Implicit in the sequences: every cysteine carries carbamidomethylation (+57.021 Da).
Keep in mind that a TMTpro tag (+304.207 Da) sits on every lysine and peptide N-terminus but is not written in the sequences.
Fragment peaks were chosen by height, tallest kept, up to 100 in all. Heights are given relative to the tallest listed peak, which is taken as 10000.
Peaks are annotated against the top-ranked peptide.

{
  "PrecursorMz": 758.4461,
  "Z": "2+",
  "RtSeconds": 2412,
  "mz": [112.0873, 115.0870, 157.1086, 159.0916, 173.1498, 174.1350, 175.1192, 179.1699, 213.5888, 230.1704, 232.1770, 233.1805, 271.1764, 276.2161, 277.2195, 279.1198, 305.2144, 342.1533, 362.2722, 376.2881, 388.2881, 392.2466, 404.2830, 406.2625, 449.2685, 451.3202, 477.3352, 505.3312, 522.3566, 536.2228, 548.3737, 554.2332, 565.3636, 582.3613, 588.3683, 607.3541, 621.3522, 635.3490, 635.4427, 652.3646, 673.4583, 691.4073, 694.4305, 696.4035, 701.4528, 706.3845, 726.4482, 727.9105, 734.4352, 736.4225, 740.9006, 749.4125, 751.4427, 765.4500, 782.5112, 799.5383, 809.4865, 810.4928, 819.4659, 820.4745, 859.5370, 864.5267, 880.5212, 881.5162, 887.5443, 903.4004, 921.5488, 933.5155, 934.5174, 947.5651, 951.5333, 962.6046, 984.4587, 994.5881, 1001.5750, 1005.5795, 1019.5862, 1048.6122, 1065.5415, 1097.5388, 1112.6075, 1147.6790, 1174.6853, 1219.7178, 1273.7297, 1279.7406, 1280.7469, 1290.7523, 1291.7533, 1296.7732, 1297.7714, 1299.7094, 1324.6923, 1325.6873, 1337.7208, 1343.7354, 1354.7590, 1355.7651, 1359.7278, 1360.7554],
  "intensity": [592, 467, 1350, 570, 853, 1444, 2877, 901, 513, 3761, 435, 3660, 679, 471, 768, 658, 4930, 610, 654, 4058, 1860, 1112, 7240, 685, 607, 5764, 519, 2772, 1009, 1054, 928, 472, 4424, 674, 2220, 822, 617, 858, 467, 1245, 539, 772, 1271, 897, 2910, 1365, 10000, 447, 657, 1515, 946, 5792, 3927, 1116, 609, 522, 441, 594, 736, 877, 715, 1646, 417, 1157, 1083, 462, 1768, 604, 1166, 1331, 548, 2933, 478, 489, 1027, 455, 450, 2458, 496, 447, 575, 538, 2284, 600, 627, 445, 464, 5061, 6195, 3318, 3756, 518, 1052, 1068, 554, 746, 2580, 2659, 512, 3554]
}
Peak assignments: 451.32 is y1, 565.36 is y2, 751.44 is y3, 864.53 is y4, 1112.61 is y6, 404.28 is b1, 505.33 is b2, 652.36 is b3, 765.45 is b4, 951.53 is b5, 947.57 is y5-CH4SO, 1048.61 is y6-CH4SO, 588.37 is b3-CH4SO, 701.45 is b4-CH4SO, 933.52 is b5-H2O, 1001.58 is b6-CH4SO, 376.29 is a1, 477.34 is a2, 726.45 is prec-CH4SO++, 159.09 is imm(W), 305.21 is tag ion
Sequences that fit:
- VTM[Oxidation]LWNK - almost certain
Modifications: oxidation on M3 | Chemical formula: C57[13C]14H116N12[15N]4O17S | Theoretical neutral mass: 1514.8776 Da | Error: +0.0 ppm | Bonds covered: 6 of 6 | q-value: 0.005
Probable co-eluting peptide: TSQIFLAK (2+), giving 522.36 is y2, 621.35 is b3, 635.44 is y3, 734.44 is b4, 782.51 is y4, 994.59 is b6

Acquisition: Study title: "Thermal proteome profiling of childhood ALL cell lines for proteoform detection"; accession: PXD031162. Sample species: Homo sapiens. Sample details: material: cells; health: childhood B cell precursor acute lymphoblastic leukemia; extract: soluble protein after heat treatment; fraction: 56. The protease used was trypsin. The spectra come from Q Exactive HF, and fragmentation was by HCD.